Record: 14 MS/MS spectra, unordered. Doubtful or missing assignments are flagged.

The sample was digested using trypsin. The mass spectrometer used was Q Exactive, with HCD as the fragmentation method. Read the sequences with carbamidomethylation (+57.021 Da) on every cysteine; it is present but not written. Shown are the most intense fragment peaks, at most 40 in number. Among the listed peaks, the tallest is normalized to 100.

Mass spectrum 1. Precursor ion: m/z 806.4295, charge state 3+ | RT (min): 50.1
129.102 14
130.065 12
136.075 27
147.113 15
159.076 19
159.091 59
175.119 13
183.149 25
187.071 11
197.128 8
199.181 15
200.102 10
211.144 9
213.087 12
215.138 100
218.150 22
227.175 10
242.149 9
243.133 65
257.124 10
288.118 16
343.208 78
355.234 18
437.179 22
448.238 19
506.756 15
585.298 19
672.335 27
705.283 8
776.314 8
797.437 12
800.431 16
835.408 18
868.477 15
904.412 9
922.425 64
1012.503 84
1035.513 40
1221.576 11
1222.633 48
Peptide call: LIQLEAEAAQQPLPDQTLDPAR
P(correct): 90%
PTMs: none
Formula: C105H173N29O36
Matched intensity: 32%
Marked peaks:
129.102 14 ?
130.065 12 ?
136.075 27 ?
147.113 15 ?
159.076 19 ?
159.091 59 ?
175.119 13 y1+
183.149 25 ?
187.071 11 ?
197.128 8 ?
199.181 15 a2+
200.102 10 ?
211.144 9 ?
213.087 12 ?
215.138 100 ?
218.150 22 ?
227.175 10 b2+
242.149 9 ?
243.133 65 ?
257.124 10 ?
288.118 16 ?
343.208 78 y3+
355.234 18 b3+
437.179 22 ?
448.238 19 ?
506.756 15 y9++
585.298 19 ?
672.335 27 ?
705.283 8 ?
776.314 8 ?
797.437 12 b7+
800.431 16 y7+
835.408 18 ?
868.477 15 b8+
904.412 9 ?
922.425 64 ?
1012.503 84 y9+
1035.513 40 ?
1221.576 11 ?
1222.633 48 y11+

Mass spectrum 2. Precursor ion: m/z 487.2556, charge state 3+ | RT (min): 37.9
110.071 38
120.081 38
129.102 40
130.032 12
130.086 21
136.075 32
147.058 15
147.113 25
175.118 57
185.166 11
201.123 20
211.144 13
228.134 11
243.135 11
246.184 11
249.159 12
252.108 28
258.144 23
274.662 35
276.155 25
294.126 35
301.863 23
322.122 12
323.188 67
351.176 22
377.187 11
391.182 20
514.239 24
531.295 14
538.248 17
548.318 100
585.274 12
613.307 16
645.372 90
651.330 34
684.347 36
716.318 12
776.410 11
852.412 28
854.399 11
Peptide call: GGHVYVAMPPLYR
P(correct): 99%
PTMs: none
Formula: C68H102N18O16S
Matched intensity: 54%
Marked peaks:
110.071 38 H immonium
120.081 38 ?
129.102 40 ?
130.032 12 ?
130.086 21 ?
136.075 32 Y immonium
147.058 15 ?
147.113 25 ?
175.118 57 y1+
185.166 11 ?
201.123 20 ?
211.144 13 internal PL
228.134 11 ?
243.135 11 ?
246.184 11 ?
249.159 12 ?
252.108 28 b3+
258.144 23 ?
274.662 35 y4++
276.155 25 ?
294.126 35 ?
301.863 23 ?
322.122 12 ?
323.188 67 y5++
351.176 22 b4+
377.187 11 ?
391.182 20 ?
514.239 24 b5+
531.295 14 y4-NH3+
538.248 17 ?
548.318 100 y4+
585.274 12 ?
613.307 16 b6+
645.372 90 y5+
651.330 34 ?
684.347 36 b7+
716.318 12 ?
776.410 11 y6+
852.412 28 ?
854.399 11 ?

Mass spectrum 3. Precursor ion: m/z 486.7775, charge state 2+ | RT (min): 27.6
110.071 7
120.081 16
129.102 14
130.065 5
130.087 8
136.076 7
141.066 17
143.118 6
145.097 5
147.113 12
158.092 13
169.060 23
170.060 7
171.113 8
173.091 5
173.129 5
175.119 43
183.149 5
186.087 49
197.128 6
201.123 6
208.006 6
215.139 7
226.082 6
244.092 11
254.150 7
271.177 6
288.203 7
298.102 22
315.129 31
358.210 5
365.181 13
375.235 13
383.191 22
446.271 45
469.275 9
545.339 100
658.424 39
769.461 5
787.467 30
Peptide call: ANEIVASLR
P(correct): 99%
PTMs: none
Formula: C41H73N13O14
Matched intensity: 73%
Marked peaks:
110.071 7 ?
120.081 16 ?
129.102 14 ?
130.065 5 ?
130.087 8 ?
136.076 7 ?
141.066 17 ?
143.118 6 internal VA-CO
145.097 5 ?
147.113 12 ?
158.092 13 a2+
169.060 23 b2-NH3+
170.060 7 ?
171.113 8 internal VA
173.091 5 ?
173.129 5 internal SL-CO
175.119 43 y1+
183.149 5 ?
186.087 49 b2+
197.128 6 ?
201.123 6 internal SL
208.006 6 ?
215.139 7 ?
226.082 6 internal NE-H2O
244.092 11 internal NE
254.150 7 ?
271.177 6 y2-NH3+
288.203 7 y2+
298.102 22 b3-NH3+
315.129 31 b3+
358.210 5 y3-NH3+
365.181 13 ?
375.235 13 y3+
383.191 22 ?
446.271 45 y4+
469.275 9 ?
545.339 100 y5+
658.424 39 y6+
769.461 5 y7-H2O+
787.467 30 y7+

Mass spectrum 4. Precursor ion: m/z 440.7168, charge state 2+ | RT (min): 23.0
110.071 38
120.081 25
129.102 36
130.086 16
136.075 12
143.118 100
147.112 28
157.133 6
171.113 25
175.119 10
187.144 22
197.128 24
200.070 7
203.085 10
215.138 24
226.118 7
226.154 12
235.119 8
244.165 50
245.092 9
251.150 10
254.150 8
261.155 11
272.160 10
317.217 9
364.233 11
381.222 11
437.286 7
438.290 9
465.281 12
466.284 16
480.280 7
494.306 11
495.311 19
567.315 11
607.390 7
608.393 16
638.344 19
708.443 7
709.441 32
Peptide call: M(ox)MDLINK
P(correct): 60%
Runners-up: MM(ox)DLINK, 30%
Marked peaks (top candidate):
110.071 38 ?
120.081 25 ?
129.102 36 y1-H2O+
130.086 16 y1-NH3+
136.075 12 ?
143.118 100 ?
147.112 28 y1+
157.133 6 ?
171.113 25 ?
175.119 10 ?
187.144 22 ?
197.128 24 ?
200.070 7 ?
203.085 10 ?
215.138 24 ?
226.118 7 ?
226.154 12 ?
235.119 8 ?
244.165 50 y4++
245.092 9 ?
251.150 10 ?
254.150 8 ?
261.155 11 y2+
272.160 10 ?
317.217 9 ?
364.233 11 ?
381.222 11 ?
437.286 7 ?
438.290 9 ?
465.281 12 ?
466.284 16 ?
480.280 7 ?
494.306 11 ?
495.311 19 ?
567.315 11 ?
607.390 7 ?
608.393 16 ?
638.344 19 ?
708.443 7 ?
709.441 32 ?

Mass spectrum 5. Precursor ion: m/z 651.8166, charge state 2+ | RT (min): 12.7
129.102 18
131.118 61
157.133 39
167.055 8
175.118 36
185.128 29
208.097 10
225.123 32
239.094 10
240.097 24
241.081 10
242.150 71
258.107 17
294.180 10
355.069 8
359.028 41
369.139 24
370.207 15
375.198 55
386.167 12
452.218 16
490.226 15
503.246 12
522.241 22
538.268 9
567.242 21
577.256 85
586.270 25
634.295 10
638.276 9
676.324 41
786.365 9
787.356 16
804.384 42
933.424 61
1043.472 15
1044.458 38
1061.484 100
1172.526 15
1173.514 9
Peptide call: LQQEQVSDAER
P(correct): 99%
PTMs: none
Formula: C52H87N17O22
Matched intensity: 66%
Marked peaks:
129.102 18 ?
131.118 61 ?
157.133 39 ?
167.055 8 ?
175.118 36 y1+
185.128 29 ?
208.097 10 ?
225.123 32 b2-NH3+
239.094 10 ?
240.097 24 internal QE-H2O
241.081 10 ?
242.150 71 b2+
258.107 17 internal QE
294.180 10 ?
355.069 8 ?
359.028 41 ?
369.139 24 ?
370.207 15 b3+
375.198 55 y3+
386.167 12 internal QQE
452.218 16 ?
490.226 15 y4+
503.246 12 ?
522.241 22 y9-H2O++
538.268 9 ?
567.242 21 ?
577.256 85 y5+
586.270 25 y10-H2O++
634.295 10 ?
638.276 9 ?
676.324 41 y6+
786.365 9 y7-H2O+
787.356 16 y7-NH3+
804.384 42 y7+
933.424 61 y8+
1043.472 15 y9-H2O+
1044.458 38 y9-NH3+
1061.484 100 y9+
1172.526 15 ?
1173.514 9 ?

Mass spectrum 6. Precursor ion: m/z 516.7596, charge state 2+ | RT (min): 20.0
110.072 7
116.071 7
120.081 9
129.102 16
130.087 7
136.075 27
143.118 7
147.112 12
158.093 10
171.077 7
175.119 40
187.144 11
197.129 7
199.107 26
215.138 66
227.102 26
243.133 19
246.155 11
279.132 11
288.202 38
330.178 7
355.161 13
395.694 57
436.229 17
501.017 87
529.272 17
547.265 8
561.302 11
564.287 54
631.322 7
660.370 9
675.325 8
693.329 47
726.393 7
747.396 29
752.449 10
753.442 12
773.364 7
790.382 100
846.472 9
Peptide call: LEPEQFNR
P(correct): 99%
PTMs: none
Formula: C45H69N13O15
Matched intensity: 57%
Marked peaks:
110.072 7 ?
116.071 7 ?
120.081 9 F immonium
129.102 16 ?
130.087 7 ?
136.075 27 ?
143.118 7 ?
147.112 12 ?
158.093 10 y1-NH3+
171.077 7 ?
175.119 40 y1+
187.144 11 ?
197.129 7 ?
199.107 26 internal EP-CO
215.138 66 a2+
227.102 26 internal EP
243.133 19 b2+
246.155 11 ?
279.132 11 ?
288.202 38 ?
330.178 7 ?
355.161 13 internal PEQ
395.694 57 y6++
436.229 17 y3+
501.017 87 ?
529.272 17 ?
547.265 8 y4-NH3+
561.302 11 ?
564.287 54 y4+
631.322 7 ?
660.370 9 ?
675.325 8 y5-H2O+
693.329 47 y5+
726.393 7 ?
747.396 29 ?
752.449 10 ?
753.442 12 ?
773.364 7 ?
790.382 100 y6+
846.472 9 ?

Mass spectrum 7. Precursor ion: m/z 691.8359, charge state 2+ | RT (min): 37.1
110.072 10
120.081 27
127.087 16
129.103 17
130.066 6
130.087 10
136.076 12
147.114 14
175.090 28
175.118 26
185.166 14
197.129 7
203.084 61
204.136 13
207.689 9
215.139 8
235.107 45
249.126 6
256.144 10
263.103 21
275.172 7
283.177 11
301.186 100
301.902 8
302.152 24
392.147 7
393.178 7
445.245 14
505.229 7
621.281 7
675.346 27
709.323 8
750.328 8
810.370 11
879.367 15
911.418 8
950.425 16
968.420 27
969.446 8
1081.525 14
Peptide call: AMVIGTTGFDDAGK
P(correct): 99%
PTMs: none
Formula: C59H95N15O21S
Matched intensity: 38%
Marked peaks:
110.072 10 ?
120.081 27 F immonium
127.087 16 ?
129.103 17 y1-H2O+
130.066 6 ?
130.087 10 y1-NH3+
136.076 12 ?
147.114 14 y1+
175.090 28 a2+
175.118 26 ?
185.166 14 ?
197.129 7 ?
203.084 61 b2+
204.136 13 y2+
207.689 9 ?
215.139 8 ?
235.107 45 ?
249.126 6 ?
256.144 10 ?
263.103 21 ?
275.172 7 y3+
283.177 11 ?
301.186 100 ?
301.902 8 ?
302.152 24 b3+
392.147 7 ?
393.178 7 ?
445.245 14 ?
505.229 7 y5+
621.281 7 ?
675.346 27 ?
709.323 8 y7+
750.328 8 ?
810.370 11 y8+
879.367 15 ?
911.418 8 y9+
950.425 16 y10-H2O+
968.420 27 ?
969.446 8 ?
1081.525 14 y11+

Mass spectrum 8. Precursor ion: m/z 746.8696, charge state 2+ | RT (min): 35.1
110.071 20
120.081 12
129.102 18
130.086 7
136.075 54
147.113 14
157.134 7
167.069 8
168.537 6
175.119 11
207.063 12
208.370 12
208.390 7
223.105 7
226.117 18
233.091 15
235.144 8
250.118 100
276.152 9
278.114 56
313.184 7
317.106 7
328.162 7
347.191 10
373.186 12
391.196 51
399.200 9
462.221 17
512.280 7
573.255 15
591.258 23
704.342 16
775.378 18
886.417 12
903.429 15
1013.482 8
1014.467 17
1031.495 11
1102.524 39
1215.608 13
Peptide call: NYLAQQAIEDAEK
P(correct): 99%
PTMs: none
Formula: C64H101N17O24
Matched intensity: 77%
Marked peaks:
110.071 20 ?
120.081 12 ?
129.102 18 y1-H2O+
130.086 7 y1-NH3+
136.075 54 Y immonium
147.113 14 y1+
157.134 7 ?
167.069 8 ?
168.537 6 ?
175.119 11 ?
207.063 12 ?
208.370 12 ?
208.390 7 ?
223.105 7 ?
226.117 18 ?
233.091 15 ?
235.144 8 ?
250.118 100 a2+
276.152 9 y2+
278.114 56 b2+
313.184 7 internal LAQ
317.106 7 ?
328.162 7 internal AQQ
347.191 10 y3+
373.186 12 b3-H2O+
391.196 51 b3+
399.200 9 ?
462.221 17 y4+
512.280 7 ?
573.255 15 y5-H2O+
591.258 23 y5+
704.342 16 y6+
775.378 18 y7+
886.417 12 y8-NH3+
903.429 15 y8+
1013.482 8 y9-H2O+
1014.467 17 y9-NH3+
1031.495 11 y9+
1102.524 39 y10+
1215.608 13 y11+

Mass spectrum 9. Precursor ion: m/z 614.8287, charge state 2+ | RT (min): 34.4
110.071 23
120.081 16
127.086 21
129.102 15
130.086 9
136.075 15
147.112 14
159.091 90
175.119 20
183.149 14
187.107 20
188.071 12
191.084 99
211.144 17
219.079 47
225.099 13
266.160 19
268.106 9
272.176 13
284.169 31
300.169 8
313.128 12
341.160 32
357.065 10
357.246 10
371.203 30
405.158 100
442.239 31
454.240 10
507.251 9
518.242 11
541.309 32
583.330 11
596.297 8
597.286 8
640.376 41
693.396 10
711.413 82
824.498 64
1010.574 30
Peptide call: M(ox)AWLAVVASHK
P(correct): 99%
PTMs: oxidation on M1
Formula: C56H89N15O14S
Matched intensity: 79%
Marked peaks:
110.071 23 H immonium
120.081 16 ?
127.086 21 ?
129.102 15 y1-H2O+
130.086 9 y1-NH3+
136.075 15 ?
147.112 14 y1+
159.091 90 W immonium
175.119 20 ?
183.149 14 ?
187.107 20 ?
188.071 12 ?
191.084 99 a2+
211.144 17 ?
219.079 47 b2+
225.099 13 internal SH
266.160 19 y2-H2O+
268.106 9 ?
272.176 13 internal WL-CO
284.169 31 y2+
300.169 8 internal WL
313.128 12 ?
341.160 32 b3-CH4SO+
357.065 10 ?
357.246 10 ?
371.203 30 y3+
405.158 100 b3+
442.239 31 y4+
454.240 10 ?
507.251 9 ?
518.242 11 b4+
541.309 32 y5+
583.330 11 ?
596.297 8 ?
597.286 8 ?
640.376 41 y6+
693.396 10 y7-H2O+
711.413 82 y7+
824.498 64 y8+
1010.574 30 y9+

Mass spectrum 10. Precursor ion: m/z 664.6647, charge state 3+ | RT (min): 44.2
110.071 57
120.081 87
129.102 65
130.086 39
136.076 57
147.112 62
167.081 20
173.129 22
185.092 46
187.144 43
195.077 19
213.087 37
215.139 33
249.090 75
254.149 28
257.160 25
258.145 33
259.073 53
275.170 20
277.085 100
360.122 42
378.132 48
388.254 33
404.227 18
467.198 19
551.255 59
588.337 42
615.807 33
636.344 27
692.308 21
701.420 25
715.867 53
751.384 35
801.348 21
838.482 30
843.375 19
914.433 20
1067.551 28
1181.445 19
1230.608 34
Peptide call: M(ox)ETLASLYNDHLAELQK
P(correct): 99%
PTMs: oxidation on M1
Formula: C86H138N22O30S
Matched intensity: 73%
Marked peaks:
110.071 57 H immonium
120.081 87 ?
129.102 65 y1-H2O+
130.086 39 y1-NH3+
136.076 57 Y immonium
147.112 62 y1+
167.081 20 ?
173.129 22 ?
185.092 46 ?
187.144 43 internal TL-CO
195.077 19 ?
213.087 37 b2-CH4SO+
215.139 33 internal TL
249.090 75 a2+
254.149 28 ?
257.160 25 y2-H2O+
258.145 33 y2-NH3+
259.073 53 b2-H2O+
275.170 20 y2+
277.085 100 b2+
360.122 42 b3-H2O+
378.132 48 b3+
388.254 33 y3+
404.227 18 ?
467.198 19 ?
551.255 59 ?
588.337 42 y5+
615.807 33 y10++
636.344 27 ?
692.308 21 ?
701.420 25 y6+
715.867 53 y12++
751.384 35 y13++
801.348 21 ?
838.482 30 y7+
843.375 19 ?
914.433 20 b16-H2O++
1067.551 28 y9+
1181.445 19 ?
1230.608 34 y10+

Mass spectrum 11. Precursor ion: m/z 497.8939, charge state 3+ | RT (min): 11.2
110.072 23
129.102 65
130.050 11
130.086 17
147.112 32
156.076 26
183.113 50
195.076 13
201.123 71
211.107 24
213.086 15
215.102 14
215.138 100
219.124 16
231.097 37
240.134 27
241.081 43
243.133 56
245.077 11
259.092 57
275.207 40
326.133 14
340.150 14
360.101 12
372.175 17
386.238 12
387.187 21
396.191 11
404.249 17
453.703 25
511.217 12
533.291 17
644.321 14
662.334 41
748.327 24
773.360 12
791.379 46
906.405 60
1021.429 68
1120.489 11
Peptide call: IEEVDDEEEEKK
P(correct): 99%
PTMs: none
Formula: C61H98N14O29
Matched intensity: 73%
Marked peaks:
110.072 23 ?
129.102 65 y1-H2O+
130.050 11 ?
130.086 17 y1-NH3+
147.112 32 y1+
156.076 26 ?
183.113 50 ?
195.076 13 ?
201.123 71 ?
211.107 24 ?
213.086 15 ?
215.102 14 internal VD
215.138 100 a2+
219.124 16 ?
231.097 37 internal EE-CO
240.134 27 ?
241.081 43 internal EE-H2O
243.133 56 b2+
245.077 11 internal DE
259.092 57 internal EE
275.207 40 y2+
326.133 14 ?
340.150 14 ?
360.101 12 internal DDE
372.175 17 b3+
386.238 12 y3-H2O+
387.187 21 y6-H2O++
396.191 11 y6++
404.249 17 y3+
453.703 25 y7++
511.217 12 y8++
533.291 17 y4+
644.321 14 y5-H2O+
662.334 41 y5+
748.327 24 ?
773.360 12 y6-H2O+
791.379 46 y6+
906.405 60 y7+
1021.429 68 y8+
1120.489 11 y9+

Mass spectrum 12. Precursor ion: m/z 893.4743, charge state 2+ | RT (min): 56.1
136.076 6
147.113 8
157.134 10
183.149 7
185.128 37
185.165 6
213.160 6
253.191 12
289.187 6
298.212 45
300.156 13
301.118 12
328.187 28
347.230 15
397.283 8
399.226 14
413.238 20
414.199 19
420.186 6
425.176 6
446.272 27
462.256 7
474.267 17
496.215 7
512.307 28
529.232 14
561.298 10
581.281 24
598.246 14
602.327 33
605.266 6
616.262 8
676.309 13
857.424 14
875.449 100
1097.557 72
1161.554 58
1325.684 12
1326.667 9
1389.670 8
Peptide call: ALIVDIPLQM(ox)DDGTIR
P(correct): 90%
PTMs: oxidation on M10
Formula: C77H132N20O26S
Matched intensity: 46%
Marked peaks:
136.076 6 ?
147.113 8 ?
157.134 10 a2+
183.149 7 ?
185.128 37 b2+
185.165 6 ?
213.160 6 ?
253.191 12 ?
289.187 6 ?
298.212 45 b3+
300.156 13 ?
301.118 12 ?
328.187 28 internal IVD
347.230 15 ?
397.283 8 b4+
399.226 14 ?
413.238 20 ?
414.199 19 ?
420.186 6 ?
425.176 6 ?
446.272 27 y4+
462.256 7 ?
474.267 17 ?
496.215 7 ?
512.307 28 b5+
529.232 14 ?
561.298 10 y5+
581.281 24 y10++
598.246 14 ?
602.327 33 ?
605.266 6 ?
616.262 8 ?
676.309 13 ?
857.424 14 ?
875.449 100 ?
1097.557 72 y10-CH4SO+
1161.554 58 y10+
1325.684 12 ?
1326.667 9 ?
1389.670 8 y12+

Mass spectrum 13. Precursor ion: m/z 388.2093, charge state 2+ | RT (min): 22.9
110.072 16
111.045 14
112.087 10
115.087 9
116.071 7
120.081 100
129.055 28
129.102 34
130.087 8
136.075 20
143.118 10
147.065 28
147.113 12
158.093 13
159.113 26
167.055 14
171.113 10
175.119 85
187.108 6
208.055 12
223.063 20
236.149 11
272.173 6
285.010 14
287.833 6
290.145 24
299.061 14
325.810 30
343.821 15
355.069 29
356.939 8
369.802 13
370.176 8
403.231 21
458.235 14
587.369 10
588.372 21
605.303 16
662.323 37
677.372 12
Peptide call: LGFAPDR
P(correct): 98%
PTMs: none
Formula: C35H54N10O10
Matched intensity: 40%
Marked peaks:
110.072 16 ?
111.045 14 ?
112.087 10 R-NH3 immonium
115.087 9 ?
116.071 7 ?
120.081 100 F immonium
129.055 28 ?
129.102 34 ?
130.087 8 ?
136.075 20 ?
143.118 10 a2+
147.065 28 ?
147.113 12 ?
158.093 13 y1-NH3+
159.113 26 ?
167.055 14 ?
171.113 10 b2+
175.119 85 y1+
187.108 6 ?
208.055 12 ?
223.063 20 ?
236.149 11 ?
272.173 6 ?
285.010 14 ?
287.833 6 ?
290.145 24 y2+
299.061 14 ?
325.810 30 ?
343.821 15 ?
355.069 29 ?
356.939 8 ?
369.802 13 ?
370.176 8 ?
403.231 21 ?
458.235 14 y4+
587.369 10 ?
588.372 21 ?
605.303 16 y5+
662.323 37 y6+
677.372 12 ?

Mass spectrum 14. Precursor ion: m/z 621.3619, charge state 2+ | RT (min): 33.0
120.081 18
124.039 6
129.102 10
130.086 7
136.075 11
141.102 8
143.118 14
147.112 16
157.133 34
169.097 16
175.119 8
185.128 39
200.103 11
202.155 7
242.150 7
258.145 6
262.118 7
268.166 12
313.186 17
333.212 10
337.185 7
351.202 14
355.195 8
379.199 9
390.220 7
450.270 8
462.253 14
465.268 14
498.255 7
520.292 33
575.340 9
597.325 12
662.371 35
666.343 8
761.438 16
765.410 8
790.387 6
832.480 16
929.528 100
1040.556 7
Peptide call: LAQPAVSIESVK
P(correct): 99%
PTMs: none
Formula: C55H96N14O18
Matched intensity: 75%
Marked peaks:
120.081 18 ?
124.039 6 ?
129.102 10 y1-H2O+
130.086 7 y1-NH3+
136.075 11 ?
141.102 8 internal PA-CO
143.118 14 ?
147.112 16 y1+
157.133 34 a2+
169.097 16 internal PA
175.119 8 ?
185.128 39 b2+
200.103 11 internal AQ
202.155 7 ?
242.150 7 ?
258.145 6 internal AVS
262.118 7 ?
268.166 12 internal PAV
313.186 17 b3+
333.212 10 y3+
337.185 7 ?
351.202 14 ?
355.195 8 internal PAVS
379.199 9 ?
390.220 7 ?
450.270 8 ?
462.253 14 y4+
465.268 14 y9++
498.255 7 ?
520.292 33 y10-H2O++
575.340 9 y5+
597.325 12 internal PAVSIE
662.371 35 y6+
666.343 8 ?
761.438 16 y7+
765.410 8 ?
790.387 6 ?
832.480 16 y8+
929.528 100 y9+
1040.556 7 y10-NH3+